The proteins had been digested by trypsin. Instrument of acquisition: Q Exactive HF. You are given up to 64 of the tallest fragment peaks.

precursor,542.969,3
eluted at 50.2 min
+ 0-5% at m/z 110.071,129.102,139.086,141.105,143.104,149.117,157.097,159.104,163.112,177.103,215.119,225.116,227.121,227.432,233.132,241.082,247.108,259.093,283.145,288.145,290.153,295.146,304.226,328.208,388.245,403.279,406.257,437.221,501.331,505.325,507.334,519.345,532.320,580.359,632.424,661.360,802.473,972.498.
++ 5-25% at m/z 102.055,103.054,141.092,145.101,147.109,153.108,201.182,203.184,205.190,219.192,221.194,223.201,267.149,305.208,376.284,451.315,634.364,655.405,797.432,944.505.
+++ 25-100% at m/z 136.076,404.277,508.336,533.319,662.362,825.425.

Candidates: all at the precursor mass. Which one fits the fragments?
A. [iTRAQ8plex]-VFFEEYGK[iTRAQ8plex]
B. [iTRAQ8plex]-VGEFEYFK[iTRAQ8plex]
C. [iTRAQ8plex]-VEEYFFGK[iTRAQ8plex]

Choice C, [iTRAQ8plex]-VEEYFFGK[iTRAQ8plex]. Ion types: b and y; matched: 3 for A, 2 for B and 10 for C.

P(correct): 99%
Assigned peaks: {"imm E": 102.06, "imm Y": 136.08, "internal EE-18": 241.08, "internal EE": 259.09, "whole tag": 305.21, "y3(2+)": 328.21, "a1": 376.28, "b1": 404.28, "y1": 451.32, "a2": 505.33, "y2": 508.34, "b2": 533.32, "a3": 634.36, "y3": 655.41, "b3": 662.36, "a4": 797.43, "y4": 802.47, "b4": 825.43, "b5": 972.50}